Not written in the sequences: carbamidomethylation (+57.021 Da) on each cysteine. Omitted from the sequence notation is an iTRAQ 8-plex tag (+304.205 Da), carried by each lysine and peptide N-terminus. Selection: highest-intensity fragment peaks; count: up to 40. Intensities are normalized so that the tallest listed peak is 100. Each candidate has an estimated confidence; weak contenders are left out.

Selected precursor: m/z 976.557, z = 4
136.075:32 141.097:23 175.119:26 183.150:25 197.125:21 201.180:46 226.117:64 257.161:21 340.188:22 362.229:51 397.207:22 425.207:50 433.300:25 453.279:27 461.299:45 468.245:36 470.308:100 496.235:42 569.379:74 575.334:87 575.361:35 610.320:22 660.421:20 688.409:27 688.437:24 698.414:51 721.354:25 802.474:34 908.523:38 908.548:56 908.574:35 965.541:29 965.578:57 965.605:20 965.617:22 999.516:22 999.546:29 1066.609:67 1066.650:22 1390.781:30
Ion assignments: y4 at 470.308; b3 at 575.334; y5 at 569.379; y10 at 1066.609; internal PQ at 226.117; y9 at 965.578; y8 at 908.548; b1 at 362.229; y6 at 698.414; b2 at 461.299; internal PPTEA at 496.235; y22 3+ at 908.523; b6 at 802.474; imm. Y at 136.075; y13 at 1390.781; b9-H2O at 999.546; y4-NH3 at 453.279; y1 at 175.119; a2 at 433.300; b4 at 688.437; internal GPIE at 397.207; internal PIE at 340.188; y2-NH3 at 257.161
Sequences that fit:
1) GVNIGGAGSYIYEKPPTEAPQVTGPIEVPVVR | 0.90
Modified residues: only the fixed ones
Molecular formula: C163[13C]14H284N44[15N]2O52
Share of listed intensity explained: 68%
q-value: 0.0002
Observed mass: 3902.199 Da
Order not fixed by the main ion series: A7-Y10, I11-A19, P20-V22, P25-I26, P29-V31

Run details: Sample from Rattus norvegicus. Recorded for this sample: strain: Sprague-Dawley; material: whole brain tissue; time: 24 h after surgery; mixed groups: cecal ligation and puncture sepsis and sham surgery. Proteins were proteolysed with trypsin. These spectra were measured on TripleTOF 5600.